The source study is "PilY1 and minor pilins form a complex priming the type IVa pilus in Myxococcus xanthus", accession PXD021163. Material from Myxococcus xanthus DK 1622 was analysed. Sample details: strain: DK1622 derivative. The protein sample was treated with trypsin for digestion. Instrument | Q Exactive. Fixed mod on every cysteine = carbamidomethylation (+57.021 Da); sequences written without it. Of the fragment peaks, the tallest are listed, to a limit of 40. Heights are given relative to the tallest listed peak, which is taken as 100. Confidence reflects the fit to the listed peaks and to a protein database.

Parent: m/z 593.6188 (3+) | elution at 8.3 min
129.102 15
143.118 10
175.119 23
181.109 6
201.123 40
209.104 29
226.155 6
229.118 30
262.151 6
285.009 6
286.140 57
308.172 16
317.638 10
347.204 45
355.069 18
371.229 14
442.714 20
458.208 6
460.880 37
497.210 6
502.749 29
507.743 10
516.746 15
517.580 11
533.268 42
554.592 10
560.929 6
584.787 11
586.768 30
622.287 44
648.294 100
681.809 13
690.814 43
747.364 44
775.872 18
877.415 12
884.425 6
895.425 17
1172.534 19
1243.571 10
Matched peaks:
y1: 175.119
y3: 347.204
y5: 533.268
y6: 648.294
y7: 747.364
y8: 884.425
y8^2: 442.714
y12: 1172.534
y12^2: 586.768
y13: 1243.571
y13^2: 622.287
y14^2: 690.814
y16^2: 775.872
y16^3: 517.580
b2: 229.118
b3: 286.140
b10: 895.425
b11^2: 516.746
y14-H2O^2: 681.809
b10-H2O: 877.415
b11-H2O^2: 507.743
a2: 201.123
internal HA-CO: 181.109
internal HA: 209.104
internal GIH: 308.172
First choice: VEGIHASGGSHVDADATR (confidence 99%)
Modified residues: none
Formula: C72H115N25O28
Monoisotopic mass: 1777.8343 Da
Protein match: Lipoprotein (MXAN_0022, Q1DGB8)
Location: 123-140